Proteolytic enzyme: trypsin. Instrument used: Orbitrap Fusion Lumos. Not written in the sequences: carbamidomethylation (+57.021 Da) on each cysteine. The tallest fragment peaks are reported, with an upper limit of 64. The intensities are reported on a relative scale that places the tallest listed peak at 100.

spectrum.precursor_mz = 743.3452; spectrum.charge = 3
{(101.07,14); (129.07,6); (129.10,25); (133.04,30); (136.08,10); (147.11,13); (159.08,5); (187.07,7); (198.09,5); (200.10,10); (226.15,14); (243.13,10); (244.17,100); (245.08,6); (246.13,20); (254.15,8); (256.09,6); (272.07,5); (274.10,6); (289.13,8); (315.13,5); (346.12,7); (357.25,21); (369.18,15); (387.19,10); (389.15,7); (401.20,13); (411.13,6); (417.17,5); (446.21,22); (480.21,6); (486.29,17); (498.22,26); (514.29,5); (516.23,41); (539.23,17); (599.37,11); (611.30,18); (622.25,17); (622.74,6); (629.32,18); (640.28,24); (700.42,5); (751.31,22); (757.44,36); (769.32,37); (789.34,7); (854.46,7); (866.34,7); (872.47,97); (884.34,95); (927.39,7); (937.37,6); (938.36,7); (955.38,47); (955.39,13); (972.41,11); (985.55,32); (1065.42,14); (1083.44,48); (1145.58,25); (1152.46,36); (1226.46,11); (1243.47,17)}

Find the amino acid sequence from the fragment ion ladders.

The 3+ precursor at m/z 743.3452 corresponds to a neutral mass of 2227.014 Da.

The y ladder begins at 19.018 (water plus a proton) and is read from the C-terminus:
y1 147.11: +128.09 = K
y2 244.17: +97.06 = P
y3 357.25: +113.08 = L/I
y4 486.29: +129.04 = E
y5 599.37: +113.08 = L/I
y6 700.42: +101.05 = T
y7 757.44: +57.02 = G
y8 872.47: +115.03 = D
y9 985.55: +113.08 = L/I
y10 1145.58: +160.03 = C(+57.02)
Interval from the last y ion to the full peptide (MH+): 1082.44 = a gap, not read here

We read the b series from the N-terminus, starting from a proton (1.007):
b2 289.13: +288.12 = tentatively C(+57.02) + K, order unknown
b4 539.23: +250.10 = tentatively S + Y, order unknown
b5 640.28: +101.05 = T
b6 769.32: +129.04 = E
b7 884.34: +115.02 = D
b8 955.38: +71.04 = A
b9 1083.44: +128.06 = Q
b10 1243.47: +160.03 = C(+57.02)

Reading, N- to C-terminus: (288.12 Da)(250.10 Da)TEDAQCLDGTLELPK (unresolved stretches are given as masses). Mass does not tell L from I, so L stands for either.

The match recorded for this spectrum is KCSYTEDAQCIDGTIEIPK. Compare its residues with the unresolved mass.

288.12 = KC(cam) (calculated 288.126)
250.10 = SY (calculated 250.095)
Total: 2227.014 Da calculated, 2227.014 Da from the precursor.

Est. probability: 99%
Marked peaks:
101.07,imm. Q
129.10,y1-H2O
133.04,imm. C(cam)
136.08,imm. Y
147.11,y1
159.08,internal GT
187.07,internal DA
200.10,internal AQ
226.15,y2-H2O
243.13,internal IE
244.17,y2
245.08,internal ED
256.09,internal DGT-H2O
274.10,internal DGT
289.13,b2
315.13,internal DAQ
346.12,internal TED
357.25,y3
387.19,internal IDGT
389.15,internal CID
401.20,internal GTIE
411.13,internal CSY
486.29,y4
539.23,b4
599.37,y5
640.28,b5
700.42,y6
751.31,b6-H2O
757.44,y7
769.32,b6
854.46,y8-H2O
866.34,b7-H2O
872.47,y8
884.34,b7
927.39,b16-H2O 2+
937.37,b8-H2O
938.36,b8-NH3
955.38,b8
985.55,y9
1083.44,b9
1145.58,y10
1243.47,b10